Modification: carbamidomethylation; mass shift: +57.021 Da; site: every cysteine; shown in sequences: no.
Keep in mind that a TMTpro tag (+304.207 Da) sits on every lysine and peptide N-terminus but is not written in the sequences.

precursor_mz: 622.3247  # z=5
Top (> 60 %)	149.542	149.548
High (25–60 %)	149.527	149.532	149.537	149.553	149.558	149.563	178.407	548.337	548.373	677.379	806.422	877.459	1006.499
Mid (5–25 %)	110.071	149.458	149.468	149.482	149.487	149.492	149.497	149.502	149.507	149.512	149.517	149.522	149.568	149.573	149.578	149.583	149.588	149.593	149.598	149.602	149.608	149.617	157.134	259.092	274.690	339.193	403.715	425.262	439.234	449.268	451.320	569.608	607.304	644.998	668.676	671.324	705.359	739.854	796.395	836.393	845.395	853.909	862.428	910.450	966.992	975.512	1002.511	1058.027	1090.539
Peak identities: 425.262 (y3), 862.428 (y7), 975.512 (y8), 1090.539 (y9), 671.324 (y11²⁺), 739.854 (y12²⁺), 796.395 (y13²⁺), 853.909 (y14²⁺), 569.608 (y14³⁺), 910.450 (y15²⁺), 607.304 (y15³⁺), 966.992 (y16²⁺), 644.998 (y16³⁺), 1002.511 (y17²⁺), 668.676 (y17³⁺), 449.268 (b2), 548.337 (b3), 677.379 (b4), 806.422 (b5), 877.459 (b6), 845.395 (y7-NH3), 110.071 (immonium H)
Sequence: GSVEEAVQALIDLHNHDLGENHHLR - high
Elemental formula: C127[13C]7H212N40[15N]2O43 | Calculated monoisotopic mass: 3106.5869 Da | Matched intensity: 30% | Bond coverage: 16 of 24 | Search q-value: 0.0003 | Protein: Polypyrimidine tract-binding protein 1 (PTBP1, P26599) | Species: Homo sapiens | Stretches of unproven order: G1-S2, V7-Q8, N15-H16, G19-H22, H23-R25

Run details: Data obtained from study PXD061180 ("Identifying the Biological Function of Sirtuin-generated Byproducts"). Species sampled: Homo sapiens. Recorded for this sample: strain: HCT116; material: cell lysate; extract: soluble fraction after 48-58 °C heat gradient; multiplexed treatments: water control, O-acetyl-ADP-ribose, ADP-ribose, nicotinamide, NAD, AMP (1 mM each). Enzymatic digestion was performed using trypsin. Setup: Orbitrap Fusion Lumos, HCD.